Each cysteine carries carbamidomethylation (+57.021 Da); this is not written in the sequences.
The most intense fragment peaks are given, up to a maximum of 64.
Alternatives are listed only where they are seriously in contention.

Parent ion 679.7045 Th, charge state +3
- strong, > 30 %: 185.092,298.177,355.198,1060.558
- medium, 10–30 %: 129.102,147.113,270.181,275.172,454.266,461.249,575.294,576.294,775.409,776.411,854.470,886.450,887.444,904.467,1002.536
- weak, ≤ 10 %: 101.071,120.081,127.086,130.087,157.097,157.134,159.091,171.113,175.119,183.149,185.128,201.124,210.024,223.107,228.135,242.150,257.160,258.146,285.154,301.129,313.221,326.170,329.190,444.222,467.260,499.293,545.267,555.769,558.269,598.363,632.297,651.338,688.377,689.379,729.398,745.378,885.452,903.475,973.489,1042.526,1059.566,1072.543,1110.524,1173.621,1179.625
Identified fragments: y1 +R at 175.12, y4 +GPD at 444.22, y5 +T at 545.27, y6 +S at 632.30, y7 +I at 745.38, y9 +DI at 973.49, b8 at 854.47, b11 +PID at 1179.63, b2-NH3^2+ at 120.08, b6-NH3^2+ at 355.20, b9-H2O^2+ at 467.26, VGA internal at 228.14, LVG internal at 270.18, PID internal at 326.17
Peptide matches:
1. RVEELVGAPIDIISTGPDR: very likely, 90%
PTMs: none
Calculated mass: 2036.0902 Da
Order not fixed by the main ion series: R1-A8, P9-I10, G16-D18

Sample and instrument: The protease used was trypsin. Acquisition was done on Orbitrap Fusion. Multiply charged fragments may be listed at their singly charged m/z, since the data were charge-deconvoluted.